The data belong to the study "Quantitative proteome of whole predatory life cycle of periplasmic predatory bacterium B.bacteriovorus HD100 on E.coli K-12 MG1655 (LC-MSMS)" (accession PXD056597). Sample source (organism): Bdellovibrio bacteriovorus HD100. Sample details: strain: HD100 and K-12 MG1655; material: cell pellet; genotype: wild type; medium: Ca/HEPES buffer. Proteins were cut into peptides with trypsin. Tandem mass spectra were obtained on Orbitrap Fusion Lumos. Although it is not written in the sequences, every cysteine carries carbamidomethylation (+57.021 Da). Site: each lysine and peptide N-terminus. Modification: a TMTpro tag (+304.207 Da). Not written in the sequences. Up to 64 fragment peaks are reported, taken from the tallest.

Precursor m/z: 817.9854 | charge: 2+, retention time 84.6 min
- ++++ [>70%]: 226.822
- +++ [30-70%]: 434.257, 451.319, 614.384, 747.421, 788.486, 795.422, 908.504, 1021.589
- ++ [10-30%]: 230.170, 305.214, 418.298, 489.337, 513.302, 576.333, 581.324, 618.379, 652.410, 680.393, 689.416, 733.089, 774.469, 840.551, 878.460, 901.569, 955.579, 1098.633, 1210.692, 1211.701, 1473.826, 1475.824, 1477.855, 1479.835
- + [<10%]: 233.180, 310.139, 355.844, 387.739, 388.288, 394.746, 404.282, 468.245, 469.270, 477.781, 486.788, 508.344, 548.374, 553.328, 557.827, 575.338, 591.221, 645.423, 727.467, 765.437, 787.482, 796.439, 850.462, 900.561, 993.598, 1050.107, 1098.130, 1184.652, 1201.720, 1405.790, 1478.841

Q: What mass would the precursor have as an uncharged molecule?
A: 1633.956 Da, from (m/z − 1.00728) × 2.

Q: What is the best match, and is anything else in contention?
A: EFVDLIYK (very strong)

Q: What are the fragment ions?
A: {"whole tag": 305.214, "b1": 434.257, "y1": 451.319, "a2": 553.328, "b2": 581.324, "y2": 614.384, "b3": 680.393, "y3": 727.467, "b4": 795.422, "y4": 840.551, "b5": 908.504, "y5": 955.579, "a6": 993.598, "b6": 1021.589, "b7": 1184.652, "y7": 1201.720}

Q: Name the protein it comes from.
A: Ppx/GppA phosphatase N-terminal domain-containing protein (B9G79_13535, A0A1Z3NAN8), residues 109 to 116.

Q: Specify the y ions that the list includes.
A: y1, y2, y3, y4, y5 and y7.

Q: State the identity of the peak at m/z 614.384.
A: The ion y2 accounts for m/z 614.384: the last 2 residues (YK), charge 1+.

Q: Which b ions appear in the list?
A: b1, b2, b3, b4, b5, b6 and b7.